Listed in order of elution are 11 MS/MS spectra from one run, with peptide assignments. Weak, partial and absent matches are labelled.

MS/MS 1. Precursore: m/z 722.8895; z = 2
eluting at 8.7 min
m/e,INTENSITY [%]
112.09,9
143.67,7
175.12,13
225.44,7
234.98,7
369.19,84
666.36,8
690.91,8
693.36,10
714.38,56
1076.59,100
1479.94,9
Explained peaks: 175.12 = y1, 666.36 = y5, 1076.59 = y9, 369.19 = b3, 714.38 = precursor-NH3++, 112.09 = immonium R-NH3
Proposed peptide: RPDPALEHKPER - 0.80
Measured neutral mass: 1443.764 Da

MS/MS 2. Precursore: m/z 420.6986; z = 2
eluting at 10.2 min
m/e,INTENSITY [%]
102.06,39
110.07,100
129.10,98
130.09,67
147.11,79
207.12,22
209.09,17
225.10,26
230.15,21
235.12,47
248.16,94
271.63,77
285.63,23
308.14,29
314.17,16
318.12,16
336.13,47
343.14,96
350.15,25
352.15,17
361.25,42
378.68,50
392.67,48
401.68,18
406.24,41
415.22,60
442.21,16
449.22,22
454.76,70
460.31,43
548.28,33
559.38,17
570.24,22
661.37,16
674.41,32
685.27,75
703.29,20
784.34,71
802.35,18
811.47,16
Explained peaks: -
Proposed peptide: no reliable match
Measured neutral mass: 839.383 Da
Seems to contain ions of: ESHPHDVVITK, charge 3, m/z 421.22; its peaks: 147.11 = y1, 248.16 = y2, 361.25 = y3, 460.31 = y4, 559.38 = y5, 674.41 = y6, 802.35 = b7, 811.47 = y7

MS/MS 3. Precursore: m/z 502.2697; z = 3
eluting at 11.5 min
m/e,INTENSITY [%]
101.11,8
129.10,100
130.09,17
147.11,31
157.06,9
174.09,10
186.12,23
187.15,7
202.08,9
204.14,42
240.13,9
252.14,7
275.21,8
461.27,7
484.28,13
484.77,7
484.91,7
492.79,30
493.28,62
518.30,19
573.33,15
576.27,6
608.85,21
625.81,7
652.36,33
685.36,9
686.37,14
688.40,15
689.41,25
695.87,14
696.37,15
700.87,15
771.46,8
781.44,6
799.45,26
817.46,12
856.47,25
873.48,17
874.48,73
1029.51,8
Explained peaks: 147.11 = y1, 275.21 = y2, 573.33 = y9++, 608.85 = y10++, 652.36 = y11++, 695.87 = y12++, 202.08 = b2, 129.10 = y1-H2O, 130.09 = y1-NH3, 174.09 = a2, 101.11 = immonium K, 696.37 = y12++ isotope
Proposed peptide: NSSANNRPFLEKK - 0.98
Chemical formula: C64H105N21O21 | Measured neutral mass: 1503.787 Da
Further peaks fit a co-eluting peptide: KGQGIGSGLGK, charge 2, m/z 501.29; its peaks: 186.12 = b2, 204.14 = y2, 461.27 = y5, 518.30 = y6, 688.40 = y8, 873.48 = y10

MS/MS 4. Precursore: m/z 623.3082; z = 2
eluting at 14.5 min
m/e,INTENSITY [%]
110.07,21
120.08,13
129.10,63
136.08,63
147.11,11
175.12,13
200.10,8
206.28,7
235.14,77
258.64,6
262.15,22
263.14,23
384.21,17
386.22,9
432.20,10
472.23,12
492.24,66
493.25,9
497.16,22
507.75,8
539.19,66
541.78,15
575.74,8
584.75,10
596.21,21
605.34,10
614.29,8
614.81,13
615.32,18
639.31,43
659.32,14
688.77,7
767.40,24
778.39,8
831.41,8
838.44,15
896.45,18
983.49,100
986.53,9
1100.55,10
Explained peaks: -
Proposed peptide: not identified
Measured neutral mass: 1244.602 Da

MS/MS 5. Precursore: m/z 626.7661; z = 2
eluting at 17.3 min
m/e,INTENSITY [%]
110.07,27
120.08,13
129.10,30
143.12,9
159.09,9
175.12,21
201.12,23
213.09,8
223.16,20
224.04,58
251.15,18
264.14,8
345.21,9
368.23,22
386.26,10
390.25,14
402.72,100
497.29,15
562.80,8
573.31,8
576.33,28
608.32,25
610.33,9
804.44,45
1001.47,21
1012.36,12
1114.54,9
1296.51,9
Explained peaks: -
Proposed peptide: no confident match
Measured neutral mass: 1251.518 Da

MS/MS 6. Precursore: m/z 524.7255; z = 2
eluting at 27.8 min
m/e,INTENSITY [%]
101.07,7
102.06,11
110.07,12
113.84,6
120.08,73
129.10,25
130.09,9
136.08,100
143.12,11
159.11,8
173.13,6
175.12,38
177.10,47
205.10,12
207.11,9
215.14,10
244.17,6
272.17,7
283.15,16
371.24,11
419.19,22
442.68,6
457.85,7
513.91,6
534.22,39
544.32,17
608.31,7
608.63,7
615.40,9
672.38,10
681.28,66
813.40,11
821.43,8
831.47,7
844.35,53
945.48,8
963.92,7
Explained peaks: 175.12 = y1, 419.19 = y3, 534.22 = y4, 681.28 = y5, 844.35 = y6, 205.10 = b2, 177.10 = a2, 102.06 = immonium E, 120.08 = immonium F, 136.08 = immonium Y
Proposed peptide: GFYFDEDR - 0.90
Chemical formula: C48H61N11O16 | Measured neutral mass: 1047.436 Da

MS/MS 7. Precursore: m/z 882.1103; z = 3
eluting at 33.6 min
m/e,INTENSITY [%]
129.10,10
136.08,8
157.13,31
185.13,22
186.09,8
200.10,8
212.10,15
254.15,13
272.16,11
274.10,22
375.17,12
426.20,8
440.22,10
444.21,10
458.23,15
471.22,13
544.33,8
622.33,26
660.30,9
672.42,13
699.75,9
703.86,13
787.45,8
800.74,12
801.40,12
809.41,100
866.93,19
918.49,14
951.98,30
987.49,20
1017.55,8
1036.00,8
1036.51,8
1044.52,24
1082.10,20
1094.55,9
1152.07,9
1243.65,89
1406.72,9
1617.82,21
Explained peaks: -
Proposed peptide: unknown
Measured neutral mass: 2643.309 Da

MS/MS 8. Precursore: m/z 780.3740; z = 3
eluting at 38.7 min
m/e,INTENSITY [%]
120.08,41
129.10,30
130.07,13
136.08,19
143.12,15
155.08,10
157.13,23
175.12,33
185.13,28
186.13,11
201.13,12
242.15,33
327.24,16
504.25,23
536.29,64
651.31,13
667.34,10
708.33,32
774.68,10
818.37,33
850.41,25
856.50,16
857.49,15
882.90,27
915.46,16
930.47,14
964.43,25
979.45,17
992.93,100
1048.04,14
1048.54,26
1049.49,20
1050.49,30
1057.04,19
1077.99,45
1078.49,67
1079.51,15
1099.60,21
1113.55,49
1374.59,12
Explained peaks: 175.12 = y1, 504.25 = y4, 818.37 = y14++, 882.90 = y15++, 964.43 = y16++, 992.93 = y17++, 1049.49 = y18++, 1077.99 = y19++, 185.13 = b2, 242.15 = b3, 157.13 = a2, 774.68 = precursor-NH3+++, 136.08 = immonium Y, 1078.49 = y19++ isotope
Proposed peptide: IAGLGYEGSEDVERLMDEAER - 0.90
Chemical formula: C97H155N27O38S | Measured neutral mass: 2338.100 Da

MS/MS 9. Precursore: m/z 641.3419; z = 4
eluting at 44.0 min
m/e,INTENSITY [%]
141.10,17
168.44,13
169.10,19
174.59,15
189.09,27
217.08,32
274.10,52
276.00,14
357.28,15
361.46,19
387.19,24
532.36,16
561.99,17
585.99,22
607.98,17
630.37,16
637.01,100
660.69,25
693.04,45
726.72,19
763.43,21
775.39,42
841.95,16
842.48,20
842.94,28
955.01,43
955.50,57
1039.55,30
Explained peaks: -
Proposed peptide: unidentified
Measured neutral mass: 2561.338 Da

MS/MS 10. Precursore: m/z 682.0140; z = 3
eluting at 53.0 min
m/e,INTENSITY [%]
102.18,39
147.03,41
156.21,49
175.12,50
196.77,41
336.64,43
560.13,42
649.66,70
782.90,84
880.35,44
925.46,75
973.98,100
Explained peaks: -
Proposed peptide: unassigned
Measured neutral mass: 2043.020 Da

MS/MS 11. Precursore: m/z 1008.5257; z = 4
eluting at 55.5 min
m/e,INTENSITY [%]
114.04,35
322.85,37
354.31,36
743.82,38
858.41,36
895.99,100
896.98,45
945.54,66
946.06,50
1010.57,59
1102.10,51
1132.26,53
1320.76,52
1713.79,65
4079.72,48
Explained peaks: 1713.79 = y15, 1320.76 = b12, 895.99 = b16++, 945.54 = b17++
Proposed peptide: KGQQQAKPVLLEPIMEVEVTVPENFMGDVISDFNTK - 0.60
Measured neutral mass: 4030.074 Da

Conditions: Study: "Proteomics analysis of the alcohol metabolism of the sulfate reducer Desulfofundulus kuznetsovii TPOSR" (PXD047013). The sample derives from Desulfofundulus sp. TPOSR. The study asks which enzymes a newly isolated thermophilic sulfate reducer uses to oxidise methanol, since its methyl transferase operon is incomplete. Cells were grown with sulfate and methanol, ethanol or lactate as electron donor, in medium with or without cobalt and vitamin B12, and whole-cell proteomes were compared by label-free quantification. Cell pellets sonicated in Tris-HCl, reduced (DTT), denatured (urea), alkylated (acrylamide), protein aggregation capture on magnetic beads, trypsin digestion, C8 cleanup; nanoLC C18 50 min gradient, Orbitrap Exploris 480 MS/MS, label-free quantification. Conditions of this sample: strain: TPOSR (DSM 110707); genome: GCF_011393055.1; material: cells; treatment: lactate (20 mM) as electron donor; time: mid-exponential phase. Cleaved with trypsin. Precursors were fragmented using HCD; instrument: Orbitrap Exploris 480.